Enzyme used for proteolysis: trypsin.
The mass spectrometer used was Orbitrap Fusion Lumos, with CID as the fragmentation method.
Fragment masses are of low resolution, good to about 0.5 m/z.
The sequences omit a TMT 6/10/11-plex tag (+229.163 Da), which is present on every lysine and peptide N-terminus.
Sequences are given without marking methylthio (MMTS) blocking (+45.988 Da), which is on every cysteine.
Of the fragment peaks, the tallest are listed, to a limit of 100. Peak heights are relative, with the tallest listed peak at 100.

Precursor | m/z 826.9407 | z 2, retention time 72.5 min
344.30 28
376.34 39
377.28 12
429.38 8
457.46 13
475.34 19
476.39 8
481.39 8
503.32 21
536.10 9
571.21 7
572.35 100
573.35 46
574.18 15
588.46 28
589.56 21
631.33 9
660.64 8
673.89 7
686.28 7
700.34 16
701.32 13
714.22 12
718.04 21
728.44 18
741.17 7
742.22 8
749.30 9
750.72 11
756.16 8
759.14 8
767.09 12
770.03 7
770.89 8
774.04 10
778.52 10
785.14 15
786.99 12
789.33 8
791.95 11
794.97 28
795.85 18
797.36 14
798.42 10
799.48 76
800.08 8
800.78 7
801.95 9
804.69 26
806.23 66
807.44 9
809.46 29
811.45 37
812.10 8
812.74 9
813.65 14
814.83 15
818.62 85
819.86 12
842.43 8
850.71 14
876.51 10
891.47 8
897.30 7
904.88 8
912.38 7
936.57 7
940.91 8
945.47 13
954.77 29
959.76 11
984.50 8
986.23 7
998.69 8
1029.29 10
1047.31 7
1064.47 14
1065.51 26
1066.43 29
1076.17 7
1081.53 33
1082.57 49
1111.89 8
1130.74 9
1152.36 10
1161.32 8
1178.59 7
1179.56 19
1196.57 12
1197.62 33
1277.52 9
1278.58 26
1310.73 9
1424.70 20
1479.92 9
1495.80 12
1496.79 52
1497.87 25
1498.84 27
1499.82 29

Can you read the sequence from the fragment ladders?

Taking the precursor at m/z 826.9407 with its charge of 2+, we get a neutral mass of 1651.867 Da.

Start at 19.018 (water plus a proton) and follow the y series from the C-terminus:
y1 376.34: +357.32 = K(+229.16)
y2 475.34: +99.00 = V
y3 588.46: +113.12 = L/I
y5 804.69: +216.23 = a mass that would fit D + T, or E + S
y7 1081.53: +276.84 = a mass that would fit C(+45.99) + Q, or N + Y
y8 1196.57: +115.04 = D
Subtracting the last y ion from MH+: 456.30 = a mass that would fit A + R, or L/I + N, or Q + V, after taking off the terminal +229.16

We read the b series from the N-terminus, starting from a proton (1.007):
b1 344.30: +343.29 = N with the terminal +229.16
b3 572.35: +228.05 = a mass that would fit D + L/I, or E + V, or M + P, or N + N
b4 700.34: +127.99 = Q
b 1065.51: +365.17 = a gap, not read here
b 1277.52: +212.01 = a mass that would fit D + P, or L/I + V
Gap from the last b ion to MH+ - H2O: 357.34 = K(+229.16)

From b 344.30, y 1196.57 and the neutral mass: 113.01 = L/I
From b 700.34, y 804.69 and the neutral mass: 148.85 = C(+45.99)

Combined: NLDQC<216.23>LVK. These steps give only the mass of each gap. L stands for leucine or isoleucine, which have the same mass.

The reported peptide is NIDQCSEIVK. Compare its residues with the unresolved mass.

216.23 = SE (calculated 216.075)
Whole peptide: calculated 1651.868 Da, measured 1651.867.

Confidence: 99%
Peak labels:
- 344.30: b1
- 376.34: y1
- 377.28: y1 iso1
- 429.38: a2
- 457.46: b2 or y2-H2O
- 475.34: y2
- 476.39: y2 iso1
- 572.35: b3
- 573.35: b3 iso1
- 588.46: y3
- 700.34: b4
- 804.69: y5
- 1065.51: b7
- 1081.53: y7
- 1179.56: y8-NH3
- 1196.57: y8
- 1277.52: b9